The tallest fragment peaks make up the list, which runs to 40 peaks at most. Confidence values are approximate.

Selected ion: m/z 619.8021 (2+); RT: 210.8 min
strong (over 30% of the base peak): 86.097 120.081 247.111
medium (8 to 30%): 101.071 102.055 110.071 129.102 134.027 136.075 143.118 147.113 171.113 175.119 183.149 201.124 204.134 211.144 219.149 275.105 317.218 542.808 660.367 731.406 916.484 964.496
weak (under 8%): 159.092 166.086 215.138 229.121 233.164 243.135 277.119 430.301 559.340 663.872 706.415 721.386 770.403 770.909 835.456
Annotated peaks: [(86.097, "immonium L/I"), (102.055, "immonium E"), (120.081, "immonium F"), (129.102, "y1-H2O"), (134.027, "a1"), (143.118, "LG-CO internal"), (147.113, "y1"), (171.113, "LG internal"), (204.134, "y2"), (215.138, "LE-CO internal"), (243.135, "LE internal"), (247.111, "a2"), (275.105, "b2"), (277.119, "EF internal"), (317.218, "y3"), (430.301, "y4"), (559.340, "y5"), (706.415, "y6"), (835.456, "y7"), (964.496, "y8")]
Proposed sequence: C[Carboxymethyl]LEEFELLGK
Match confidence: almost certain
PTMs: carboxymethylation on C1
Calculated mass: 1237.5900 Da
Share of listed intensity explained: 67%
Bond coverage: 8 of 9

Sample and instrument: Species listed for the study: Callithrix jacchus and Mus musculus. Sample details: health: normal; time: adult; extract: postsynaptic density fraction. Digest: trypsin. Data were collected with HCD fragmentation on Q Exactive HF-X.